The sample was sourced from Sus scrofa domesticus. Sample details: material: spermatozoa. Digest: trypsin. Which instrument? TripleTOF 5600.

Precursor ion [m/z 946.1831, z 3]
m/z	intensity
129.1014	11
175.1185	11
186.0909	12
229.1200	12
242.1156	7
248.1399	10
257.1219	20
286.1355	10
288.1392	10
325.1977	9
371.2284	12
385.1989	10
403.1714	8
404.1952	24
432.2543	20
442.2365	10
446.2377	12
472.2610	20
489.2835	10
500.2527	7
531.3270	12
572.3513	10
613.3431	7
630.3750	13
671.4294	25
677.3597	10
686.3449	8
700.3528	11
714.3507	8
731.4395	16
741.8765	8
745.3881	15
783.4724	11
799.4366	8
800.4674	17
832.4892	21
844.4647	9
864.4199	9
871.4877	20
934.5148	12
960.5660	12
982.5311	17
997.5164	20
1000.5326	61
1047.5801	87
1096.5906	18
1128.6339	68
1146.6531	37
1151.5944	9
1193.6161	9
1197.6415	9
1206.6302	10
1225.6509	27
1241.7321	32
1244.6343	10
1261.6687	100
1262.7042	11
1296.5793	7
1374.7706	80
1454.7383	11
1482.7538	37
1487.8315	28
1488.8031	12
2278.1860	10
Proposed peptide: VGIDLVRDEVEQELIKEAEVIQGVR 99%
PTMs: none; Mass error: -2.4 ppm; Bond coverage: 13 of 24; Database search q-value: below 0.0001; Protein match: Tektin (TEKT1, A0A4X1ULV5); Measured neutral mass: 2835.527 Da
Assigned peaks: [(129.1014, "a2"), (175.1185, "y1"), (371.2284, "IKE internal"), (442.2365, "y4-NH3"), (572.3513, "y5"), (671.4294, "y6"), (677.3597, "b12^2+"), (741.8765, "b13^2+"), (800.4674, "y7"), (871.4877, "y8"), (982.5311, "y9-H2O"), (997.5164, "b9"), (1000.5326, "y9"), (1096.5906, "b10"), (1128.6339, "y10"), (1197.6415, "a11"), (1225.6509, "b11"), (1241.7321, "y11"), (1482.7538, "b13")]